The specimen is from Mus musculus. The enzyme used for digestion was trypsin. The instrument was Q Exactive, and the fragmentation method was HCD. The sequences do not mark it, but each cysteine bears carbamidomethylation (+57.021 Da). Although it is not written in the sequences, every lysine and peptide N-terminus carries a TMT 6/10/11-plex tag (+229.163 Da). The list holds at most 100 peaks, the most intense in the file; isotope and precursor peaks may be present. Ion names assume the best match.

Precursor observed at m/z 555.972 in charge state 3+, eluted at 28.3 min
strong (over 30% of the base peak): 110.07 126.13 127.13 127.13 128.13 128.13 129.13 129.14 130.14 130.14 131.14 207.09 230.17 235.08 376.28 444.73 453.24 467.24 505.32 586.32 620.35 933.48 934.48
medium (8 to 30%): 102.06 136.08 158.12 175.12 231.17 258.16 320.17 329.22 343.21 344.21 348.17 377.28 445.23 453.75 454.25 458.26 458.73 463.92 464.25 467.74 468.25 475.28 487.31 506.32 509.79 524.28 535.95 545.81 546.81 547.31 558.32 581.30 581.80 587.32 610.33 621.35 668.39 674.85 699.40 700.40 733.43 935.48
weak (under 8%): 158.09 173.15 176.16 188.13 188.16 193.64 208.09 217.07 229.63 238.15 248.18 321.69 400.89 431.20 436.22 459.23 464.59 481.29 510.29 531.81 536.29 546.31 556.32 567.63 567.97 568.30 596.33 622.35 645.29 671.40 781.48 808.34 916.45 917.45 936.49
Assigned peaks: 376.28 is y1, 505.32 is y2, 620.35 is y3, 733.43 is y4, 344.21 is b1, 458.26 is b2, 586.32 is b3, 699.40 is b4, 933.48 is b6, 467.24 is b6^2, 581.30 is b8^2, 487.31 is y2-18, 916.45 is b6-17, 458.73 is b6-17^2, 558.32 is a3, 671.40 is a4, 207.09 is D(-h2o)H-28 internal, 235.08 is D(-h2o)H internal, 348.17 is ID(-h2o)H internal, 102.06 is E immonium, 110.07 is H immonium, 230.17 is tag ion, 126.13 is reporter ion, 127.13 is reporter ion, 127.13 is reporter ion, 128.13 is reporter ion, 128.13 is reporter ion, 129.13 is reporter ion, 129.14 is reporter ion, 130.14 is reporter ion, 130.14 is reporter ion, 131.14 is reporter ion, 208.09 is D(-h2o)H-28 internal M+1, 231.17 is tag ion M+1, 377.28 is y1 M+1, 459.23 is b6-17^2 M+1, 467.74 is b6^2 M+1, 468.25 is b6^2 M+2, 506.32 is y2 M+1, 581.80 is b8^2 M+1, 587.32 is b3 M+1, 621.35 is y3 M+1, 622.35 is y3 M+2, 700.40 is b4 M+1, 917.45 is b6-17 M+1, 934.48 is b6 M+1, 935.48 is b6 M+2, 936.49 is b6 M+3
Candidates, best first:
1. NNQID(-h2o)HIDEK | 90%
Modified residues: dehydration on D5; Elemental formula: C66[13C]8H118N18[15N]2O23; Calculated mass: 1664.8888 Da; Share of listed intensity explained: 72%; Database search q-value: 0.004; Organism: Mus musculus; Observed mass: 1664.894 Da; Order taken from the database: D5-H6